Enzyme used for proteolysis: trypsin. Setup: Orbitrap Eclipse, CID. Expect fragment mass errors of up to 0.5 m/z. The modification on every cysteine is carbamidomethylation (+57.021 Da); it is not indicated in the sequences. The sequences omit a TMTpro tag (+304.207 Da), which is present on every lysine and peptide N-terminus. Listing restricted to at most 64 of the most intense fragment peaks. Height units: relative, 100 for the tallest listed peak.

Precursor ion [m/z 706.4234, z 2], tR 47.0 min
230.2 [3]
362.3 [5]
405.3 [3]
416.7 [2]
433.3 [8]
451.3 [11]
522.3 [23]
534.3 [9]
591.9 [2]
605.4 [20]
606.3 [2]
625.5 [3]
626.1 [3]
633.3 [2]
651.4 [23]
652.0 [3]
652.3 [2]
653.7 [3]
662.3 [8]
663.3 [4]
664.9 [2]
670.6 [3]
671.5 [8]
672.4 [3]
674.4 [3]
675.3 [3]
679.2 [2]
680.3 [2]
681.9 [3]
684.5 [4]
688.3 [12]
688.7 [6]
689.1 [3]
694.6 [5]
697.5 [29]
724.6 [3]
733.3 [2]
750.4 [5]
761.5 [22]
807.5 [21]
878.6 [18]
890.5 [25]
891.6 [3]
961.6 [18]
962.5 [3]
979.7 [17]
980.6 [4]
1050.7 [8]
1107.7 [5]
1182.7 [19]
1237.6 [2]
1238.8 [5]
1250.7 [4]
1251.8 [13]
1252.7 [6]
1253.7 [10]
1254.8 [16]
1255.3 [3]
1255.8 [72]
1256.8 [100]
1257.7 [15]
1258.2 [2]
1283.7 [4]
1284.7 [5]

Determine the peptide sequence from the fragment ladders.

The precursor sits at m/z 706.4234 with charge 2+, so the neutral mass is 1410.832 Da.

y-ion ladder, read starting at the C-terminus, from H2O plus a proton (19.018):
y1 451.3: +432.3 = K(+304.21)
y2 522.3: +71.0 = A
y3 651.4: +129.1 = E
y4 750.4: +99.0 = V
y5 807.5: +57.1 = G
y6 878.6: +71.1 = A
y7 979.7: +101.1 = T
y8 1050.7: +71.0 = A
MH+ - last y ion: 361.1 = G with the terminal +304.21

The b series is read from the N-terminus and starts from a proton (1.007):
b1 362.3: +361.3 = G with the terminal +304.21
b2 433.3: +71.0 = A
b3 534.3: +101.0 = T
b4 605.4: +71.1 = A
b5 662.3: +56.9 = G
b6 761.5: +99.2 = V
b7 890.5: +129.0 = E
b8 961.6: +71.1 = A
The last b ion falls 432.2 short of MH+ minus water, which corresponds to K(+304.21)

The sequence assigned to this spectrum is GATAGVEAK, and its computed mass is 1410.833 Da.

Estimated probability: 99%
Fragment ions: 451.3 = y1 | 522.3 = y2 | 651.4 = y3 | 750.4 = y4 | 807.5 = y5 | 878.6 = y6 | 979.7 = y7 | 1050.7 = y8 | 362.3 = b1 | 433.3 = b2 | 534.3 = b3 | 605.4 = b4 | 662.3 = b5 | 761.5 = b6 | 890.5 = b7 | 961.6 = b8 | 405.3 = a2 | 697.5 = precursor-H2O^2 | 606.3 = b4 iso1 | 663.3 = b5 iso1 | 891.6 = b7 iso1 | 962.5 = b8 iso1 | 980.6 = y7 iso1